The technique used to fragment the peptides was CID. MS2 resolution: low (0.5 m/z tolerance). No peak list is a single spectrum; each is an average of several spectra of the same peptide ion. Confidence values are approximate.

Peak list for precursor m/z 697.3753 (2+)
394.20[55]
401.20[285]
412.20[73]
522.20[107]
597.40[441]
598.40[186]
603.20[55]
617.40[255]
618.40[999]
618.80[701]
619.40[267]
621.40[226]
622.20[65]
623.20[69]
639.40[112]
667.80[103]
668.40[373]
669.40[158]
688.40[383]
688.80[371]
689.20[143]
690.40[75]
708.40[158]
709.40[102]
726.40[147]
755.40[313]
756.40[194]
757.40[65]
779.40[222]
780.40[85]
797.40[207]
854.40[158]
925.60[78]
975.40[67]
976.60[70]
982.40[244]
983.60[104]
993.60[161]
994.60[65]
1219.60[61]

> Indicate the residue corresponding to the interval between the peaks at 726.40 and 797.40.
The gap comes to 71.00. The residue that fits is alanine (A), residue mass 71.04.

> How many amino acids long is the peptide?
Its length is 15 residues.

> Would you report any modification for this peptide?
Modifications to report: none.

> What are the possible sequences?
{"GTPGVGAVSAPVPER": "99%"}

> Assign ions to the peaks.
b5-18 at 394.20; y3 at 401.20; b5 at 412.20; b7-18 at 522.20; y5 at 597.40; y5 M+1 at 598.40; y13^2+ at 618.40; b8-18 at 621.40; b8 at 639.40; y6 at 668.40; y6 M+1 at 669.40; precursor-18^2+ at 688.40; b9-18 at 708.40; b9 at 726.40; y7 at 755.40; y7 M+1 at 756.40; b10-18 at 779.40; b10-18 M+1 at 780.40; b10 at 797.40; y8 at 854.40; y9 at 925.60; b12-18 at 975.40; b12-17 at 976.60; y10 at 982.40; y10 M+1 at 983.60; b12 at 993.60; b12 M+1 at 994.60; b14 at 1219.60

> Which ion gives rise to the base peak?
m/z 618.40 is assigned as y13^2+, that is, the last 13 residues (PGVGAVSAPVPER), charge 2+.

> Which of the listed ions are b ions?
b5, b8, b9, b10, b12 and b14.

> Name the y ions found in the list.
y3, y5, y6, y7, y8, y9, y10 and y13.